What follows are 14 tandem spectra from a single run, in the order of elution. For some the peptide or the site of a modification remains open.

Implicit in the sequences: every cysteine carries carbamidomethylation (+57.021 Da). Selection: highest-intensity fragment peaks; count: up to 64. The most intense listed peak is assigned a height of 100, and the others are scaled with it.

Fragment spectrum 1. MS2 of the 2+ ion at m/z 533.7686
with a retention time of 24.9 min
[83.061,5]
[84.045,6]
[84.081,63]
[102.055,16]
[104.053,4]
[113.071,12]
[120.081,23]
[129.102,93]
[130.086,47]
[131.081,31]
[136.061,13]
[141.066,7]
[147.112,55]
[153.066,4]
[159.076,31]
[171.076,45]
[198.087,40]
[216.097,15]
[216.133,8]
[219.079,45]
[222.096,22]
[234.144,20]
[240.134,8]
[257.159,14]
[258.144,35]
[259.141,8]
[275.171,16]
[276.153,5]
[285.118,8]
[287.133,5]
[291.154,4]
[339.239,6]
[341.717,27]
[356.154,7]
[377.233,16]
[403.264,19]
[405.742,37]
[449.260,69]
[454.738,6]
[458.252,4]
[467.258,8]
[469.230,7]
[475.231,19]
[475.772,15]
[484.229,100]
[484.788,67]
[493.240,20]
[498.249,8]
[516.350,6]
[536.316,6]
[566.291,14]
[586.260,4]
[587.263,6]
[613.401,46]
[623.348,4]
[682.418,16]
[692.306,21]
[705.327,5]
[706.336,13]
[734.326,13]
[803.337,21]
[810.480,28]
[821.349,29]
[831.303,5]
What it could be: {"ASGAS(+79.97)PLKQK": "99%"}
Peak labels:
m/z 84.045: Imm-Q-NH3
m/z 84.081: Imm-K-NH3
m/z 129.102: y1-H2O
m/z 130.086: y1-NH3
m/z 131.081: a2
m/z 141.066: b2-H2O
m/z 147.112: y1
m/z 159.076: b2
m/z 198.087: b3-H2O
m/z 216.097: b3
m/z 257.159: y2-H2O
m/z 258.144: y2-NH3
m/z 259.141: a4
m/z 275.171: y2
m/z 287.133: b4
m/z 339.239: int(PLK)
m/z 341.717: y6-H3PO4++
m/z 356.154: b5-H3PO4
m/z 377.233: y7-H3PO4++
m/z 403.264: y3
m/z 405.742: y8-H3PO4++
m/z 449.260: y9-H3PO4++
m/z 454.738: y8++
m/z 498.249: y9++
m/z 516.350: y4
m/z 566.291: b7-H3PO4
m/z 613.401: y5
m/z 682.418: y6-H3PO4
m/z 810.480: y8-H3PO4

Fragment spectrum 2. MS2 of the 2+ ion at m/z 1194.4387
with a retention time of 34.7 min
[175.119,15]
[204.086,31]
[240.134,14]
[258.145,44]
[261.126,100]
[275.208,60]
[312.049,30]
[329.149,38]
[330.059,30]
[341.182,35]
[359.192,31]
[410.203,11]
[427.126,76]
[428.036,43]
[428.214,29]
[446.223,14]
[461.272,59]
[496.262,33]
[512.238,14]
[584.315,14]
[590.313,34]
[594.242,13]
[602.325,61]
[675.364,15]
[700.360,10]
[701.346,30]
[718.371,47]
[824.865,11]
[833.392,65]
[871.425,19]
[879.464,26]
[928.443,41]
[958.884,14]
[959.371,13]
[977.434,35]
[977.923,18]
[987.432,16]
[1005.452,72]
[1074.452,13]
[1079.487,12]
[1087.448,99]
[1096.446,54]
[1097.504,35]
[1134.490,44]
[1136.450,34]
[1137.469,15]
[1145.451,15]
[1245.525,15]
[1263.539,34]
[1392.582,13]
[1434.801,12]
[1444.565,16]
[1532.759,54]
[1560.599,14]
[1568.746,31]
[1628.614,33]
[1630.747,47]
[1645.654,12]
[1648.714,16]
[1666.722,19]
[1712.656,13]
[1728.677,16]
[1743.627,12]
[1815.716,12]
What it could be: {"TGVTSTS(+79.97)DS(+79.97)EEEGDDQEGEKK": "65%", "TGVTST(+79.97)SDS(+79.97)EEEGDDQEGEKK": "10%", "TGVTST(+79.97)S(+79.97)DSEEEGDDQEGEKK": "10%", "TGVTS(+79.97)TSDS(+79.97)EEEGDDQEGEKK": "5%"}
Peak labels under the best match:
m/z 240.134: b3-H2O
m/z 258.145: b3
m/z 275.208: y2
m/z 341.182: b4-H2O
m/z 359.192: b4
m/z 428.214: b5-H2O
m/z 446.223: b5
m/z 461.272: y4
m/z 590.313: y5
m/z 700.360: y6-H2O
m/z 701.346: y6-NH3
m/z 718.371: y6
m/z 833.392: y7
m/z 987.432: y9-H2O
m/z 1005.452: y9
m/z 1134.490: y10
m/z 1145.451: precursor-H3PO4++
m/z 1245.525: y11-H2O
m/z 1263.539: y11
m/z 1392.582: y12
m/z 1743.627: y15-H3PO4

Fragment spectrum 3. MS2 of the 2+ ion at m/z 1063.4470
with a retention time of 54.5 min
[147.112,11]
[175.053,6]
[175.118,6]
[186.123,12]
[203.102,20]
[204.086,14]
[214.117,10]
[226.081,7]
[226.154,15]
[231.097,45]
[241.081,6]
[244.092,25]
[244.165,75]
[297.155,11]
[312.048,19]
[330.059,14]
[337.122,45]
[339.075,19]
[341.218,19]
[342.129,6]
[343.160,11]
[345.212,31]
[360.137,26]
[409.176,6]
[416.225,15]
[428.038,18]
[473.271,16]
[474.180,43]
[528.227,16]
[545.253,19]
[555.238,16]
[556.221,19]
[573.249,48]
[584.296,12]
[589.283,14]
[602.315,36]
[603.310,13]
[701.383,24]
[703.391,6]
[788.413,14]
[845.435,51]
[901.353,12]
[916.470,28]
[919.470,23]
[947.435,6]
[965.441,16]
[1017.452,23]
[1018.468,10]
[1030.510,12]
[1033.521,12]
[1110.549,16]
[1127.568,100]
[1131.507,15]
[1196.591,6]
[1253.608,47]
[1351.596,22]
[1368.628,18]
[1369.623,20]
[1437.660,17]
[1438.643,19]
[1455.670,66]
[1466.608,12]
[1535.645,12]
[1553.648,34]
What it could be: {"TEENVSDGS(+79.97)PNAGSVEQTPK": "99%"}
Peak labels:
m/z 147.112: y1
m/z 186.123: int(NV-CO)
m/z 203.102: a2
m/z 214.117: int(NV)
m/z 226.081: int(EN-H2O)
m/z 226.154: y2-H2O
m/z 231.097: b2
m/z 244.092: int(EN)
m/z 244.165: y2
m/z 342.129: b3-H2O
m/z 343.160: int(ENV)
m/z 345.212: y3
m/z 360.137: b3
m/z 473.271: y4
m/z 474.180: b4
m/z 545.253: a5
m/z 555.238: b5-H2O
m/z 556.221: b5-NH3
m/z 573.249: b5
m/z 584.296: y5-H2O
m/z 602.315: y5
m/z 701.383: y6
m/z 788.413: y7
m/z 845.435: y8
m/z 901.353: b9-H3PO4
m/z 916.470: y9
m/z 1030.510: y10
m/z 1110.549: y11-NH3
m/z 1127.568: y11
m/z 1196.591: y12-H3PO4
m/z 1253.608: y13-H3PO4
m/z 1351.596: y13
m/z 1368.628: y14-H3PO4
m/z 1369.623: y14-H3PO4 isotope
m/z 1455.670: y15-H3PO4
m/z 1466.608: y14
m/z 1535.645: y15-H2O
m/z 1553.648: y15

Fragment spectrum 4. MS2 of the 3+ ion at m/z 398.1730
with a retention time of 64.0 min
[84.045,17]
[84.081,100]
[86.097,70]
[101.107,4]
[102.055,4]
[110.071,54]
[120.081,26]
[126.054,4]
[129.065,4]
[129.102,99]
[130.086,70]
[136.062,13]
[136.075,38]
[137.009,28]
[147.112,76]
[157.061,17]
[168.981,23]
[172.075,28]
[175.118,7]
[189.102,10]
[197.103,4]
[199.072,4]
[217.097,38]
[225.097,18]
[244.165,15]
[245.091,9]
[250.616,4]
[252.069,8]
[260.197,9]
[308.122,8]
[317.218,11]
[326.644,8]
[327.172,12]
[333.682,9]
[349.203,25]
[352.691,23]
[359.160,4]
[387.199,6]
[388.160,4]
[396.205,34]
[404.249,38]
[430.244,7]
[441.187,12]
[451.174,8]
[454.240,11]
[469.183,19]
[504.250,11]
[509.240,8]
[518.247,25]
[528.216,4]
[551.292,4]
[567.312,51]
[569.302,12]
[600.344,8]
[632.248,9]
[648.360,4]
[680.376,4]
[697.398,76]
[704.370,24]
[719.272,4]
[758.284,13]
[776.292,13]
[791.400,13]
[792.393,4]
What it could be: {"SS(+79.97)FSHYSGLK": "85%", "S(+79.97)SFSHYSGLK": "15%"}
Peak labels under the best match:
m/z 84.081: Imm-K-NH3
m/z 86.097: Imm-L/I
m/z 101.107: Imm-K
m/z 110.071: Imm-H
m/z 120.081: Imm-F
m/z 129.102: y1-H2O
m/z 130.086: y1-NH3
m/z 136.075: Imm-Y
m/z 147.112: y1
m/z 157.061: b2-H3PO4
m/z 197.103: int(SH-CO)
m/z 225.097: int(SH)
m/z 260.197: y2
m/z 308.122: int(YSG)
m/z 317.218: y3
m/z 352.691: y6++
m/z 387.199: y7-H2O++
m/z 388.160: int(SHY)
m/z 396.205: y7++
m/z 404.249: y4
m/z 504.250: y9-H3PO4++
m/z 528.216: b5-H3PO4
m/z 567.312: y5
m/z 704.370: y6
m/z 791.400: y7

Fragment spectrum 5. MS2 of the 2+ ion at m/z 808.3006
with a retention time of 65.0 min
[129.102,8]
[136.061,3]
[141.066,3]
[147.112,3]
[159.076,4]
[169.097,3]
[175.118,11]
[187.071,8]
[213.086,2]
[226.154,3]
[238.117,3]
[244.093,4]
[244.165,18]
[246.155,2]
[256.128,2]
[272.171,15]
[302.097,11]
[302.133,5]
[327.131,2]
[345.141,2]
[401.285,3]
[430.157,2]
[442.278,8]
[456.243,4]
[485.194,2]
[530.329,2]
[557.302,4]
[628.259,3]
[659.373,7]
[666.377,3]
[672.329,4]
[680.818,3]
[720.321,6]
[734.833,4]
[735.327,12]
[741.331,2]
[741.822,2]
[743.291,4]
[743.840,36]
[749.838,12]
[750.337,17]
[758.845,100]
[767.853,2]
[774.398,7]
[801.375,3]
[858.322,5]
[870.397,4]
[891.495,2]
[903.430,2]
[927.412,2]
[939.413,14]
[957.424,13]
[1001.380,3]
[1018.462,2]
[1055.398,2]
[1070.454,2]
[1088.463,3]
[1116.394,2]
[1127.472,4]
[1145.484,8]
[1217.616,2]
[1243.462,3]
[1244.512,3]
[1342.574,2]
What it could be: {"GEDAGMSS(+79.97)EDDGLPR": "65%", "GEDAGMS(+79.97)SEDDGLPR": "35%"}
Peak labels under the best match:
m/z 159.076: a2
m/z 175.118: y1
m/z 187.071: b2
m/z 244.093: int(DAG)
m/z 272.171: y2
m/z 302.097: b3
m/z 430.157: b5
m/z 442.278: y4
m/z 557.302: y5
m/z 672.329: y6
m/z 801.375: y7
m/z 870.397: y8-H3PO4
m/z 957.424: y9-H3PO4
m/z 1055.398: y9
m/z 1088.463: y10-H3PO4
m/z 1145.484: y11-H3PO4
m/z 1243.462: y11

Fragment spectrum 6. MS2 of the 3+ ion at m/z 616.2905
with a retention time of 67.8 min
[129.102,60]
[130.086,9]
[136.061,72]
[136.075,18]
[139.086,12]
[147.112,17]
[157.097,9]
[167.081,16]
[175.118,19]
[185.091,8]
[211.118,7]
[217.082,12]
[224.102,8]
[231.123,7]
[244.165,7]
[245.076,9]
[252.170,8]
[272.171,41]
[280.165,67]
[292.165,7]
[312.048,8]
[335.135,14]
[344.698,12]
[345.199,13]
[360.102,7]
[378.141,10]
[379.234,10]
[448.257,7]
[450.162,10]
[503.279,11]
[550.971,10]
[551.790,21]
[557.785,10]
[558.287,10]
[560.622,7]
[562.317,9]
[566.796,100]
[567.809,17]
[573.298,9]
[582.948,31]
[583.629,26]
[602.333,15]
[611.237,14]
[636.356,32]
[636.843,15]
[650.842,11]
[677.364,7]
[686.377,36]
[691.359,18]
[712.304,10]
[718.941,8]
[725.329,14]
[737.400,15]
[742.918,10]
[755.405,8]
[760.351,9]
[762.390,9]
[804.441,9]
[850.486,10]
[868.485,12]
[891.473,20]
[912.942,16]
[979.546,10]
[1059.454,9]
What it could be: {"S(+79.97)PLVS(+79.97)PSKSLEEGTKK": "98%"}
Peak labels:
m/z 129.102: y1-H2O
m/z 130.086: y1-NH3
m/z 147.112: y1
m/z 167.081: b2-H3PO4
m/z 280.165: b3-H3PO4
m/z 378.141: b3
m/z 379.234: b4-H3PO4
m/z 560.622: y15+++
m/z 562.317: y5
m/z 583.629: precursor-H3PO4+++
m/z 602.333: y11++
m/z 636.843: y12-H3PO4++
m/z 686.377: y13-H3PO4++
m/z 691.359: y6
m/z 742.918: y14-H3PO4++
m/z 804.441: y7
m/z 891.473: y8

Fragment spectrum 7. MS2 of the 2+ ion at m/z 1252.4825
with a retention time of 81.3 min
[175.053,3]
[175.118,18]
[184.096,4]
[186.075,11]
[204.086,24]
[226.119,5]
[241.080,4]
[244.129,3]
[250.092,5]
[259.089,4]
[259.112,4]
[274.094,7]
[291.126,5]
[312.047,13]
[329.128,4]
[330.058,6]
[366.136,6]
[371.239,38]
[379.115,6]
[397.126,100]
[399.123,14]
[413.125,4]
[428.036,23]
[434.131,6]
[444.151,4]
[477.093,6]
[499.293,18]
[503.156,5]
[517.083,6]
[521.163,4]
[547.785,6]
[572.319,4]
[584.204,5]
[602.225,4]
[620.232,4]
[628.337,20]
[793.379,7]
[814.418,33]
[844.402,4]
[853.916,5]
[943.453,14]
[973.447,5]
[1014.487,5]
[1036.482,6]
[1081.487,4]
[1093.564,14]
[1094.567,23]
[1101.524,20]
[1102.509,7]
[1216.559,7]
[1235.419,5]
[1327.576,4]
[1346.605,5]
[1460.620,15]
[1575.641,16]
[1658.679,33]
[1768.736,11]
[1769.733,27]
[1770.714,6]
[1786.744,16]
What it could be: {"SADCSVQT(+79.97)DDEDSAEWEQPVR": "99%"}
Peak labels:
m/z 175.118: y1
m/z 226.119: int(QP)
m/z 371.239: y3
m/z 434.131: b4
m/z 499.293: y4
m/z 503.156: b5-H2O
m/z 521.163: b5
m/z 602.225: b6-H2O
m/z 620.232: b6
m/z 628.337: y5
m/z 814.418: y6
m/z 943.453: y7
m/z 1014.487: y8
m/z 1101.524: y9
m/z 1216.559: y10
m/z 1327.576: y11-H2O
m/z 1460.620: y12
m/z 1575.641: y13
m/z 1658.679: y14-H3PO4
m/z 1786.744: y15-H3PO4

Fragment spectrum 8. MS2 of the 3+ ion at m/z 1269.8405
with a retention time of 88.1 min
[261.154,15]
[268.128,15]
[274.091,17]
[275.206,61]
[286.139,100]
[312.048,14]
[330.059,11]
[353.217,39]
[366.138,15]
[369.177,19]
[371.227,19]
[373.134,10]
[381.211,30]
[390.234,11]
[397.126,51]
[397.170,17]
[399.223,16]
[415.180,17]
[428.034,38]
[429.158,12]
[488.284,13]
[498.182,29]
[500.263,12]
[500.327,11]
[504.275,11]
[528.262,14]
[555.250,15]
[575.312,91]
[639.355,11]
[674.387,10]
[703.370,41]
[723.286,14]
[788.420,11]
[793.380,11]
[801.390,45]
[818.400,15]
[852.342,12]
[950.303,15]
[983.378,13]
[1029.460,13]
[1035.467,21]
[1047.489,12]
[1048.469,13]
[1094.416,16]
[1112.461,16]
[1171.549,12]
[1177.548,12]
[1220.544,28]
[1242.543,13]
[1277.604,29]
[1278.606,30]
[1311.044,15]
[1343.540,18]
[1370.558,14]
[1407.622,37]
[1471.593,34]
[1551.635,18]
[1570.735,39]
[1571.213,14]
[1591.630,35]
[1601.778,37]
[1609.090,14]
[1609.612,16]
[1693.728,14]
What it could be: {"EGVIEPDTDS(+79.97)PQEMGDENAEITEEM(+15.99)M(+15.99)DQANDKK": "80%", "EGVIEPDT(+79.97)DSPQEMGDENAEITEEM(+15.99)M(+15.99)DQANDKK": "5%"}
Peak labels under the best match:
m/z 268.128: b3-H2O
m/z 275.206: y2
m/z 286.139: b3
m/z 371.227: a4
m/z 381.211: b4-H2O
m/z 390.234: y3
m/z 399.223: b4
m/z 429.158: int(PDTD)
m/z 504.275: y4
m/z 528.262: b5
m/z 575.312: y5
m/z 703.370: y6
m/z 818.400: y7
m/z 1048.469: y9-CH4SO
m/z 1112.461: y9
m/z 1370.558: y11
m/z 1471.593: y12
m/z 1591.630: y28-H3PO4++

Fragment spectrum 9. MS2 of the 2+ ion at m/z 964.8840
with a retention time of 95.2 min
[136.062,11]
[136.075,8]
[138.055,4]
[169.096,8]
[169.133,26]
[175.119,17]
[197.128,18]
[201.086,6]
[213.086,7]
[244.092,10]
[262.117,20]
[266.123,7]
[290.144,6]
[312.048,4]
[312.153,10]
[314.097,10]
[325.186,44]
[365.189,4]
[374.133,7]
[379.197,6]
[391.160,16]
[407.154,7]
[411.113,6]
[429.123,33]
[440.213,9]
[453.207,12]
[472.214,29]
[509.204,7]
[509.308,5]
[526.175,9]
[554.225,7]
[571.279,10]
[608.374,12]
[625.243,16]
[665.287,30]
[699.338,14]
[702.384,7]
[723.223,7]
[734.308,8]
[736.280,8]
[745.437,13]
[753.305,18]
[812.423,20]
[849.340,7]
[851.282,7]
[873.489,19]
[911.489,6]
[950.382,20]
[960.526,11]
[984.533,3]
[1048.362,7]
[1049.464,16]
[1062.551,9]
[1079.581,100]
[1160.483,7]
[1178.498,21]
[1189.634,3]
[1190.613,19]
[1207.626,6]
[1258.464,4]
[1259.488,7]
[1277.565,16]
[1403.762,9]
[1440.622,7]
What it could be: {"FNEYVEVTDS(+79.97)PDYDR": "99%"}
Peak labels:
m/z 136.075: Imm-Y
m/z 175.119: y1
m/z 262.117: b2
m/z 290.144: y2
m/z 374.133: b3-NH3
m/z 391.160: b3
m/z 407.154: int(NEY)
m/z 453.207: y3
m/z 554.225: b4
m/z 665.287: y5
m/z 734.308: y6-H3PO4
m/z 849.340: y7-H3PO4
m/z 950.382: y8-H3PO4
m/z 1048.362: y8
m/z 1178.498: y10-H3PO4
m/z 1258.464: y10-H2O
m/z 1277.565: y11-H3PO4
m/z 1440.622: y12-H3PO4

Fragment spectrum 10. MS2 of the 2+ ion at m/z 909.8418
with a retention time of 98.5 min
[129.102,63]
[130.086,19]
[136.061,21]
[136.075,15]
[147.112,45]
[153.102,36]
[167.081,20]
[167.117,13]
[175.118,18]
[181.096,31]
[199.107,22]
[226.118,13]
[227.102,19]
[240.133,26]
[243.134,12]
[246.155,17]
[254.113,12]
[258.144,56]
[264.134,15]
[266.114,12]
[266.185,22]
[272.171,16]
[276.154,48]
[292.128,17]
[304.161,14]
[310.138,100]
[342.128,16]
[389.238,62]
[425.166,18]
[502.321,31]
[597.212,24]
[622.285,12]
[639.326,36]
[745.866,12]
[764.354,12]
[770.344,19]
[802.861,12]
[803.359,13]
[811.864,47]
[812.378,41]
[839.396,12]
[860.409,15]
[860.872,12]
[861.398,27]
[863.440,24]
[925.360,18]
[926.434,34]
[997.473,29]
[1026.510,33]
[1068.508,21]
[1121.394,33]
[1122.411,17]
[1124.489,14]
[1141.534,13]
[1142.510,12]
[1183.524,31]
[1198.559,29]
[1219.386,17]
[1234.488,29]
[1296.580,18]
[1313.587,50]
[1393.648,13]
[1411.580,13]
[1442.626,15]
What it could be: {"T(+79.97)PEDGDYS(+79.97)YEIIEK": "99%"}
Peak labels:
m/z 129.102: y1-H2O
m/z 130.086: y1-NH3
m/z 136.075: Imm-Y
m/z 147.112: y1
m/z 181.096: b2-H3PO4
m/z 199.107: int(PE-CO)
m/z 227.102: int(PE)
m/z 243.134: int(EI)
m/z 258.144: y2-H2O
m/z 276.154: y2
m/z 310.138: b3-H3PO4
m/z 342.128: int(PED)
m/z 389.238: y3
m/z 425.166: b4-H3PO4
m/z 502.321: y4
m/z 597.212: b6-H3PO4
m/z 770.344: y13-H3PO4++
m/z 863.440: y7-H3PO4
m/z 1026.510: y8-H3PO4
m/z 1124.489: y8
m/z 1141.534: y9-H3PO4
m/z 1198.559: y10-H3PO4
m/z 1219.386: b10-H3PO4
m/z 1313.587: y11-H3PO4
m/z 1442.626: y12-H3PO4

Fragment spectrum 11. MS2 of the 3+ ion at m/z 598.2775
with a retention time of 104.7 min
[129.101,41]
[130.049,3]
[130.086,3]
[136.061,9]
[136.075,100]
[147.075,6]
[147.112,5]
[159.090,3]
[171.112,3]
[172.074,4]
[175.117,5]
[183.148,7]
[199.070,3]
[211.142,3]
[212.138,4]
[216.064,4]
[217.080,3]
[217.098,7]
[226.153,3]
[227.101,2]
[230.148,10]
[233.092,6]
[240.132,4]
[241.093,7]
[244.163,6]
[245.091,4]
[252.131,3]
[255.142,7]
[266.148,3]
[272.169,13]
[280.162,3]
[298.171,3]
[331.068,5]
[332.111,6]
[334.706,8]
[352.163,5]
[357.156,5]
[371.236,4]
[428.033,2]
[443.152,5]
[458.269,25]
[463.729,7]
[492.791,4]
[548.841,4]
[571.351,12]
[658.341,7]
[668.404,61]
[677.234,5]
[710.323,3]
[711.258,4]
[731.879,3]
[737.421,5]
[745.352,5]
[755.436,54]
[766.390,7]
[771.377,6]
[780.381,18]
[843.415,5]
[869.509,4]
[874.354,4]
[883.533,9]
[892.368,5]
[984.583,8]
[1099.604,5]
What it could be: {"YS(+79.97)FSEDTKSPLSVPR": "99%"}
Peak labels:
m/z 136.075: Imm-Y
m/z 175.117: y1
m/z 183.148: int(PL-CO)
m/z 199.070: int(SE-H2O)
m/z 211.142: int(PL)
m/z 212.138: int(TK-H2O)
m/z 217.080: int(SE)
m/z 230.148: int(TK)
m/z 233.092: b2-H3PO4
m/z 255.142: y2-NH3
m/z 272.169: y2
m/z 280.162: int(SPL-H2O)
m/z 298.171: int(SPL)
m/z 331.068: b2
m/z 334.706: y6++
m/z 371.236: y3
m/z 458.269: y4
m/z 492.791: y9++
m/z 571.351: y5
m/z 658.341: y12++
m/z 668.404: y6
m/z 711.258: b6-H3PO4
m/z 731.879: y13++
m/z 737.421: y7-H2O
m/z 755.436: y7
m/z 766.390: y14-H3PO4++
m/z 883.533: y8
m/z 984.583: y9
m/z 1099.604: y10

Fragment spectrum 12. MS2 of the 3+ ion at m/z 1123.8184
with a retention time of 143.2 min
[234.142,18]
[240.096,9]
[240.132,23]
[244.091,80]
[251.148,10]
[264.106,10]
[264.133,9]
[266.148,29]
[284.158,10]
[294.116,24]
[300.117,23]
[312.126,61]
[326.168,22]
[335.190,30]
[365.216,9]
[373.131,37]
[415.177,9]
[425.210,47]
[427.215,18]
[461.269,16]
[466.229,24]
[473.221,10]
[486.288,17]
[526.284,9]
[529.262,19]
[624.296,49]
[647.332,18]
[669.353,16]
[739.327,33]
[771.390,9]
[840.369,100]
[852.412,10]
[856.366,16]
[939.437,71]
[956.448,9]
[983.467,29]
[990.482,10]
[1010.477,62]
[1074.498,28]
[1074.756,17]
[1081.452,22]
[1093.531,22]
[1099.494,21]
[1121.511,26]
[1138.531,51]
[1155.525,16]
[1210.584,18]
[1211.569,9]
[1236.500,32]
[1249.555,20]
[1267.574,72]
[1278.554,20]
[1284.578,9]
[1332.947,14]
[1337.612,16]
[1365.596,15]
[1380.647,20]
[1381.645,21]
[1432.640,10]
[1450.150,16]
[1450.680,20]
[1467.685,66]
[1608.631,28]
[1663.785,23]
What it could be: {"DQEPTTDM(+15.99)SKQDS(+79.97)FPVSLEQAVTDSAMTSK": "30%", "DQEPTTDM(+15.99)S(+79.97)KQDSFPVSLEQAVTDSAMTSK": "30%", "DQEPTT(+79.97)DM(+15.99)SKQDSFPVSLEQAVTDSAMTSK": "20%", "DQEPT(+79.97)TDM(+15.99)SKQDSFPVSLEQAVTDSAMTSK": "15%"}
Peak labels under the best match:
m/z 234.142: y2
m/z 244.091: b2
m/z 266.148: int(PVS-H2O)
m/z 284.158: int(PVS)
m/z 335.190: y3
m/z 373.131: b3
m/z 415.177: int(PTTD)
m/z 466.229: y4
m/z 526.284: int(PVSLE)
m/z 624.296: y6
m/z 739.327: y7
m/z 840.369: y8
m/z 939.437: y9
m/z 1010.477: y10
m/z 1121.511: y11-NH3
m/z 1138.531: y11
m/z 1249.555: y12-H2O
m/z 1267.574: y12
m/z 1380.647: y13
m/z 1381.645: y13 isotope
m/z 1450.150: y27-H3PO4++
m/z 1467.685: y14
m/z 1608.631: b14-H3PO4

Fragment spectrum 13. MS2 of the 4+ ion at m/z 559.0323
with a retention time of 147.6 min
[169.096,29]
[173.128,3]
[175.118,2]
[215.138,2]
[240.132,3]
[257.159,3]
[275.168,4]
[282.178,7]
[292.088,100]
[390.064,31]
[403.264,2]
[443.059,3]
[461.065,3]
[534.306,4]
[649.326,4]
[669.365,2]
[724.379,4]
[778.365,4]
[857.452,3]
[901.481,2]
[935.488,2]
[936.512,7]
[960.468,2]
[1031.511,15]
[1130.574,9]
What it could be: {"APPALFGHTLVAS(+79.97)LEDMKQK": "98%"}
Peak labels:
m/z 169.096: b2
m/z 257.159: y2-H2O
m/z 275.168: y2
m/z 282.178: int(PAL)
m/z 403.264: y3
m/z 534.306: y4
m/z 649.326: y5
m/z 778.365: y6
m/z 935.488: y17-H3PO4++
m/z 960.468: y8-H3PO4
m/z 1031.511: y9-H3PO4
m/z 1130.574: y10-H3PO4

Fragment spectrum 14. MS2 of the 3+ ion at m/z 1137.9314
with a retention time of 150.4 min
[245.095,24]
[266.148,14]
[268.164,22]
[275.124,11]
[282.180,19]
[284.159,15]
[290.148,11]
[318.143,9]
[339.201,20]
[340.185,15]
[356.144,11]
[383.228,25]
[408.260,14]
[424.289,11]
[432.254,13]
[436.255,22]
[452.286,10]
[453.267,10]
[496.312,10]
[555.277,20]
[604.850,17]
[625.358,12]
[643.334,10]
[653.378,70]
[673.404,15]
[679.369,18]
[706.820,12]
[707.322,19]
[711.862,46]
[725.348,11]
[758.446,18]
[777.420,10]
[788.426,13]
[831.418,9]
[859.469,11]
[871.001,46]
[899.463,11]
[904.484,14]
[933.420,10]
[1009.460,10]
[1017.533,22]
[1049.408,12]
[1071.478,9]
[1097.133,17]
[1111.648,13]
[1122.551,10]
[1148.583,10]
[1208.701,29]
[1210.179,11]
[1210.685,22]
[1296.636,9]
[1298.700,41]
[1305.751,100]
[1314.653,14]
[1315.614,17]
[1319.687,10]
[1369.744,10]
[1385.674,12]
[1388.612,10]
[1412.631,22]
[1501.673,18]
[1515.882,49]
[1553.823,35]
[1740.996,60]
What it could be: {"GIPLATGDTS(+79.97)PEPELLPGAPLPPPKEVINGNIK": "70%", "GIPLAT(+79.97)GDTSPEPELLPGAPLPPPKEVINGNIK": "10%", "GIPLATGDT(+79.97)SPEPELLPGAPLPPPKEVINGNIK": "10%"}
Peak labels under the best match:
m/z 268.164: b3
m/z 282.180: int(PLA)
m/z 339.201: int(LPGA)
m/z 340.185: int(PEL)
m/z 356.144: int(EPE)
m/z 383.228: int(PLAT)
m/z 424.289: a5
m/z 436.255: int(PGAPL)
m/z 452.286: b5
m/z 453.267: int(PELL)
m/z 555.277: int(PLATGD)
m/z 604.850: y11++
m/z 653.378: y12++
m/z 679.369: int(PEPELL)
m/z 758.446: y14++
m/z 871.001: y17++
m/z 1097.133: y21++
m/z 1111.648: y10
m/z 1208.701: y11
m/z 1210.179: y23++
m/z 1210.685: y23++ isotope
m/z 1305.751: y12
m/z 1515.882: y14
m/z 1740.996: y17

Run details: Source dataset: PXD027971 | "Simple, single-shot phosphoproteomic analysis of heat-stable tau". Species listed for the study: Macaca mulatta and Rattus norvegicus. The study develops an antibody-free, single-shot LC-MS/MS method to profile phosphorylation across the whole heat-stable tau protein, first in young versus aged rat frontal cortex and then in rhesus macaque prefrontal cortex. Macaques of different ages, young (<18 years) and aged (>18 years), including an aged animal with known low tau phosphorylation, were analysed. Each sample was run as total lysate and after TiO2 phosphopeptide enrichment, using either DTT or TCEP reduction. Recorded for this sample: material: dorsolateral prefrontal cortex; time: 25.3 years of age; age group: aged; extract: heat-stable fraction, TiO2 phosphopeptide enrichment. Digestion: trypsin. Run on Q Exactive.